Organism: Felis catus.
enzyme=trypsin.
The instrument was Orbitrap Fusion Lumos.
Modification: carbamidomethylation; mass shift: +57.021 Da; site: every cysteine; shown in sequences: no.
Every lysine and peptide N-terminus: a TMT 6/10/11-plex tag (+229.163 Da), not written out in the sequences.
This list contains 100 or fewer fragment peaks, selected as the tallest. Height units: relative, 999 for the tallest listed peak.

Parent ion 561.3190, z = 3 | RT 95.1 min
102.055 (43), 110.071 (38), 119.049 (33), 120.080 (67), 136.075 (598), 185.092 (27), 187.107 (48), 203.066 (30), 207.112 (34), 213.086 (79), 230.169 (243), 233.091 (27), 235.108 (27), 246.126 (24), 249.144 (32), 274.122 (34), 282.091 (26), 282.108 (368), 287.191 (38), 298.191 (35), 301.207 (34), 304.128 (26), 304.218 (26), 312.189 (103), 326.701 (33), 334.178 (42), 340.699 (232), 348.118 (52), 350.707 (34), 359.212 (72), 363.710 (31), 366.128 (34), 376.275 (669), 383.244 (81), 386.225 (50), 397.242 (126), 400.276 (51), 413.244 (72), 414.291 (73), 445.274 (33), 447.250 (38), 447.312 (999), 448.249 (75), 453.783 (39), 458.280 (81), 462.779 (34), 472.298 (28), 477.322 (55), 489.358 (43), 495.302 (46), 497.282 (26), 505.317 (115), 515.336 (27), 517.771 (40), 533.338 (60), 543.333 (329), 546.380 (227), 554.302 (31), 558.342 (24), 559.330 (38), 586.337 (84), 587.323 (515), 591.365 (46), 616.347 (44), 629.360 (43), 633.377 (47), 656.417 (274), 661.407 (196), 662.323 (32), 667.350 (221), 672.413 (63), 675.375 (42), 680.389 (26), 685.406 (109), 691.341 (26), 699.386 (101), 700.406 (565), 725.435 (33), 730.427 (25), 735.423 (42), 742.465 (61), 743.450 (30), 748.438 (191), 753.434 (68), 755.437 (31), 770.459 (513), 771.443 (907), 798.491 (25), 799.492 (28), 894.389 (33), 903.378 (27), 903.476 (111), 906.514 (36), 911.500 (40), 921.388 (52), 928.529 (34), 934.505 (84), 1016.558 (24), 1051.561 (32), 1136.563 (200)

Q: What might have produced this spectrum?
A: EVEIAYSDVAK (prob. 99%)

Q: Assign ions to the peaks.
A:
376.28: y1
447.31: y2
546.38: y3
661.41: y4
748.44: y5
911.50: y6
359.21: b1
458.28: b2
587.32: b3
700.41: b4
771.44: b5
934.51: b6
1136.56: b8
730.43: y5-H2O
447.25: y6-H2O++
753.43: b5-H2O
559.33: a3
672.41: a4
743.45: a5
906.51: a6
203.07: internal SD
207.11: internal AY-CO
235.11: internal AY
348.12: internal YSD-H2O
366.13: internal YSD
102.06: immonium E
136.08: immonium Y
230.17: cleaved tag
Probably mixed in: GEGLVLEYNTK, 3+, precursor 560.99. Ions: y2 477.32, b4 586.34, y3 591.37, b5 685.41, b6 798.49